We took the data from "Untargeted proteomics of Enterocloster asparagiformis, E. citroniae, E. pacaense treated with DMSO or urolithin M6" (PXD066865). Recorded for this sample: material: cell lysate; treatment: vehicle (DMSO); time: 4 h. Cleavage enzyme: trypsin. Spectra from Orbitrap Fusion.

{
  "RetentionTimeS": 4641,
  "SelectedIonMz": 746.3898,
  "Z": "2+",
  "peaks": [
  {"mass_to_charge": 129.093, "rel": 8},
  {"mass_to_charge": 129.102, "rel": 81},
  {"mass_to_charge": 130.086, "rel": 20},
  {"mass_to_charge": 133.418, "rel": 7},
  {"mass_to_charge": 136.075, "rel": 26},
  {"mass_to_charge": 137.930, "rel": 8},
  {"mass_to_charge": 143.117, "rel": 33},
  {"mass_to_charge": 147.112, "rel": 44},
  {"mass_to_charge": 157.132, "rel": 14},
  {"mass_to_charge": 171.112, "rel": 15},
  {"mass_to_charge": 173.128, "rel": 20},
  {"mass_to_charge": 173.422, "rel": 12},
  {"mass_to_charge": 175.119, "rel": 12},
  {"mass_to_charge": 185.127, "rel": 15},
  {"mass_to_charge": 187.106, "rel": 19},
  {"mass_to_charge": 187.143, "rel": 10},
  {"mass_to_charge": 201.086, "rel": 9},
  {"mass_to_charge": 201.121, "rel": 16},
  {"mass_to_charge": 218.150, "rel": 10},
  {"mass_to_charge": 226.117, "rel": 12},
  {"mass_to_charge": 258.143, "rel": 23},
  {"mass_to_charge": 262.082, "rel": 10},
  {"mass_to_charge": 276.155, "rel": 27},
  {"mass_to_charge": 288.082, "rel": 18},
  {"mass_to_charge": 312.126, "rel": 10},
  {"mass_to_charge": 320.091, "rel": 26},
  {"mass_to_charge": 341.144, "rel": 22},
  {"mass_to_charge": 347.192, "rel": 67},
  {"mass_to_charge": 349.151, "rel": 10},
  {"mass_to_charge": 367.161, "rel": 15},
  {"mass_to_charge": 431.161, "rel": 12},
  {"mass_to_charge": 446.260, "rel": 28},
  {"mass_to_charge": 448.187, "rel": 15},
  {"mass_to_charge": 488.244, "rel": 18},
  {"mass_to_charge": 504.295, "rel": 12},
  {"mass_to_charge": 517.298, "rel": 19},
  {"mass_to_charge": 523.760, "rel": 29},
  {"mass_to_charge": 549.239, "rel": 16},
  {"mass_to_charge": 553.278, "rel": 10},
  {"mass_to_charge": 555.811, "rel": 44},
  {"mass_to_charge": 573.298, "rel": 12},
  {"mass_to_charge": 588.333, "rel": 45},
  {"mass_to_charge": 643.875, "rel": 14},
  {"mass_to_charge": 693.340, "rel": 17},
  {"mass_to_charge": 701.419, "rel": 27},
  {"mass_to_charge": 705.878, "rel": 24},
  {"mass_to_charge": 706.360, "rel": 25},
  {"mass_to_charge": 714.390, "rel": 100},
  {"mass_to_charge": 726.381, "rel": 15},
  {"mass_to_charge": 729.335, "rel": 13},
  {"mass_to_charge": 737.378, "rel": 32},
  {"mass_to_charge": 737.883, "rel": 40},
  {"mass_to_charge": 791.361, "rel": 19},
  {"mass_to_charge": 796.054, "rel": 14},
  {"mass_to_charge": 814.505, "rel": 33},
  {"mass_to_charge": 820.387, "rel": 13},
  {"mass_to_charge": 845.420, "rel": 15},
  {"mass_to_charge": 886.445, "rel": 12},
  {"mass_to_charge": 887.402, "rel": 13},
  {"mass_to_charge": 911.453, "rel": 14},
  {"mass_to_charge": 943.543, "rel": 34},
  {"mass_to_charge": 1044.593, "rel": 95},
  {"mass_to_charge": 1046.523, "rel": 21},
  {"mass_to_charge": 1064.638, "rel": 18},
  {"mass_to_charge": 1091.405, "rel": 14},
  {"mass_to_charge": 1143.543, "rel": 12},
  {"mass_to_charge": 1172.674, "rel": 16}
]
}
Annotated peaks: 714.390 is precursor-CH4SO²⁺; 1044.593 is y10; 129.102 is y1-H2O; 347.192 is y3; 588.333 is y6; 147.112 is y1; 737.883 is precursor-NH3²⁺; 943.543 is y9; 814.505 is y8; 143.117 is internal-AV-CO; 737.378 is precursor-H2O²⁺; 523.760 is b9²⁺; 446.260 is y4; 276.155 is y2; 701.419 is y7; 258.143 is y2-H2O; 1046.523 is b9; 130.086 is y1-NH3; 791.361 is b6; 517.298 is y5; 488.244 is b8²⁺; 549.239 is b4; 448.187 is b3; 185.127 is internal-IA; 171.112 is internal-AV; 157.132 is internal-IA-CO; 431.161 is b3-NH3; 886.445 is b7-H2O; 573.298 is b10²⁺; 262.082 is b2; 201.086 is internal-AE
Candidate peptides:
#1 M(ox)NK(cm)TELIAAVAEK (prob. 45%)
#2 something else (prob. 55%)
Precursor neutral mass: 1490.765 Da